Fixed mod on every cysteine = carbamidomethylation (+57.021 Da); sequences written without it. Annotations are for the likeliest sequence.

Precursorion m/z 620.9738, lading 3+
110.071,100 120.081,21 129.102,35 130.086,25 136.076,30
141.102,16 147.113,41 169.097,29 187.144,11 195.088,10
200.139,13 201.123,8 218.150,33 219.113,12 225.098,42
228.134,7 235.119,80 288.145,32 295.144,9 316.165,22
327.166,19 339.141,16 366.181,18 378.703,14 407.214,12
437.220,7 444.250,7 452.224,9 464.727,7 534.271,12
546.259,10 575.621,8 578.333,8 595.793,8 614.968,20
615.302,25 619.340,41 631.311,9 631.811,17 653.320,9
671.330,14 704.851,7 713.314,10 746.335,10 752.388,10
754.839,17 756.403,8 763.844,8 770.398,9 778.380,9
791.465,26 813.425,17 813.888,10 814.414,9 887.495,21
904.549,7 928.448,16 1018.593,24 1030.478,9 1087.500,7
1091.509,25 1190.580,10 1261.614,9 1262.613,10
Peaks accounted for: 110.07 is Imm-H; 120.08 is Imm-F; 129.10 is y1-H2O; 130.09 is y1-NH3; 136.08 is Imm-Y; 141.10 is int. PA-CO; 147.11 is y1; 169.10 is int. PA; 195.09 is int. GH; 200.14 is y2-H2O; 201.12 is y2-NH3; 218.15 is y2; 219.11 is int. AF; 235.12 is b2; 288.15 is b3-H2O; 295.14 is int. FF; 316.17 is int. PAF; 327.17 is b6-H2O²⁺; 339.14 is int. HGGS; 366.18 is int. AFF; 378.70 is y8²⁺; 407.21 is y9²⁺; 437.22 is int. AFFA; 464.73 is y10²⁺; 534.27 is int. PAFFA; 546.26 is y11²⁺; 595.79 is y12²⁺; 614.97 is precursor-H2O³⁺; 615.30 is precursor-NH3³⁺; 619.34 is y7; 631.31 is y13²⁺; 653.32 is b6-H2O; 671.33 is b6; 704.85 is y14²⁺; 713.31 is b14-H2O²⁺; 752.39 is b7-H2O; 756.40 is y8; 763.84 is b15-H2O²⁺; 770.40 is b7; 778.38 is y15²⁺; 813.43 is y9; 928.45 is y10; 1030.48 is b9-H2O; 1087.50 is b10-H2O; 1091.51 is y11; 1190.58 is y12; 1261.61 is y13; 1262.61 is y13 13C
Sequences that fit:
1. HPAFFAVYDGHGGSTVAK (99%)
Formula: C86H121N23O24 | Calculated monoisotopic mass: 1859.8955 Da | Error: +2.2 ppm | Bonds covered: 12 of 17 | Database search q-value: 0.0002 | Protein: protein-serine/threonine phosphatase (A0A0F7SQX9) | Taxon: Phaffia rhodozyma | Precursor neutral mass: 1859.900 Da

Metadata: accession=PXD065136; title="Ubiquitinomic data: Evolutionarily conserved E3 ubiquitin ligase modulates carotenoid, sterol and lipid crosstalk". Sample species: Phaffia rhodozyma. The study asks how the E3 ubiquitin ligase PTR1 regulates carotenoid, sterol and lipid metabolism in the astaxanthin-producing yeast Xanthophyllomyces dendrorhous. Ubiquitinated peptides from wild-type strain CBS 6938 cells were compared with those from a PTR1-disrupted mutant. The sample: strain: CBS 6938; material: cells; time: 12 h culture; extract: K-ε-GG ubiquitin remnant peptide enrichment. The sample was digested using trypsin. Tandem mass spectra were obtained on Q Exactive HF-X by means of HCD fragmentation.